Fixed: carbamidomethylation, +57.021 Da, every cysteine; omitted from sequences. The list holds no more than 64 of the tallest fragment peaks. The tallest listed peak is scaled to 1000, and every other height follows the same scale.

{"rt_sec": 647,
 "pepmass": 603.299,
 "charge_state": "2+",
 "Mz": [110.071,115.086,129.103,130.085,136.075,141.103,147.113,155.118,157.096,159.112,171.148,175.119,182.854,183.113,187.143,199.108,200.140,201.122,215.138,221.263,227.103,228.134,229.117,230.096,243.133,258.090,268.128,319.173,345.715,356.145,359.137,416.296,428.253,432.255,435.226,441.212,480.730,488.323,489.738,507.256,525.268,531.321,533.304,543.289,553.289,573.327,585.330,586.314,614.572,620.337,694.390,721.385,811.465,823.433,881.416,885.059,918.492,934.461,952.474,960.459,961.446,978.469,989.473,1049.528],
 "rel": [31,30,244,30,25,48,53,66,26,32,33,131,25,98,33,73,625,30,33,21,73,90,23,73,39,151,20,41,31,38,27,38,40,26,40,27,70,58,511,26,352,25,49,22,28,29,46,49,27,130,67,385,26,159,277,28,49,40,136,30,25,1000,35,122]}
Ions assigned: y1 at 175.119 | internal IS-H2O at 183.113 | internal TI-CO at 187.143 | a2 at 200.140 | internal IS at 201.122 | internal TI at 215.138 | b2 at 228.134 | internal PC-CO at 230.096 | internal PC at 258.090 | y3 at 319.173 | internal PCT at 359.137 | y4 at 432.255 | y8++ at 441.212 | y9-H2O++ at 480.730 | y9++ at 489.738 | y5 at 533.304 | y6 at 620.337 | y7 at 721.385 | y8 at 881.416 | y9-H2O at 960.459 | y9-NH3 at 961.446 | y9 at 978.469
Putative peptide: NIPCTSTISGR
Certainty: almost certain
Mods: only the fixed ones; Formula: C48H84N16O18S; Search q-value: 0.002; Taxon: Saccharomyces cerevisiae; Termini: one end was not made by the enzyme; Stretches of unproven order: N1-I2, S9-G10

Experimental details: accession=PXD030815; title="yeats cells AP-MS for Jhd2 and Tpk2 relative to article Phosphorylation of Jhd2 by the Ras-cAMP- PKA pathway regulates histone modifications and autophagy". Species sampled: Saccharomyces cerevisiae. Yeast grown in YPD to OD600 1.0; bead-beater lysis; anti-FLAG or IgG bead pull-down of tagged bait; on-bead reduction, alkylation, trypsin digestion; C18 desalting; nanoLC (PepMap C18, 70 min gradient) on Q Exactive HF, DDA; Proteome Discoverer search with phosphosites. Conditions of this sample: material: affinity-purified protein complexes from cell lysate; medium: YPD rich medium; time: grown to OD600 1.0; extract: anti-FLAG or IgG bead affinity purification, on-bead trypsin digest. The sample was digested using trypsin. Instrument: Q Exactive HF (fragmentation by HCD).